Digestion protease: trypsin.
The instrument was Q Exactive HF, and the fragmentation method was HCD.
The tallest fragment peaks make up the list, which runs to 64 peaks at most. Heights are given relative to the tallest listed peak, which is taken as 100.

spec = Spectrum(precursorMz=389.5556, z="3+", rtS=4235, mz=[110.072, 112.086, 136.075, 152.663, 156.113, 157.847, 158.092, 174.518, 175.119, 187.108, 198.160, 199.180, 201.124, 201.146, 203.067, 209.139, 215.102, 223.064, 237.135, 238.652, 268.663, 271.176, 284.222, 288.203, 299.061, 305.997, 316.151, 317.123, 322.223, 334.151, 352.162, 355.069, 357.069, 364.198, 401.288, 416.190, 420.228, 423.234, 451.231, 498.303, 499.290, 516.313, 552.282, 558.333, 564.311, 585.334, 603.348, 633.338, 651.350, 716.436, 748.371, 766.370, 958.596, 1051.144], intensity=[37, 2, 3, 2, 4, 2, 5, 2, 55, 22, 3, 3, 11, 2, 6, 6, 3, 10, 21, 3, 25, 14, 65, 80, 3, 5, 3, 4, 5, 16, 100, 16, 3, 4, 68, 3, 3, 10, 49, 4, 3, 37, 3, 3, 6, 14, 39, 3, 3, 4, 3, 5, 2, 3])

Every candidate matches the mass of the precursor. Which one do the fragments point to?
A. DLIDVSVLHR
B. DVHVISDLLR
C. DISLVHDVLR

DVHVISDLLR, candidate B.

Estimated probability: 0.99
Matched peaks:
m/z 352.162: b3
m/z 288.203: y2
m/z 401.288: y3
m/z 175.119: y1
m/z 451.231: b4
m/z 603.348: y5
m/z 110.072: immonium H
m/z 516.313: y4
m/z 187.108: a2
m/z 237.135: int VH
m/z 334.151: b3-H2O
m/z 271.176: y2-NH3
m/z 585.334: y5-H2O
m/z 201.124: int IS
m/z 423.234: a4
m/z 564.311: b5
m/z 209.139: int VH-CO
m/z 203.067: int SD
m/z 766.370: b7
m/z 158.092: y1-NH3
m/z 716.436: y6
m/z 498.303: y4-H2O
m/z 651.350: b6
m/z 748.371: b7-H2O
m/z 316.151: int ISD
m/z 215.102: b2
m/z 633.338: b6-H2O
m/z 499.290: y4-NH3
m/z 201.146: y3++
m/z 112.086: immonium R-NH3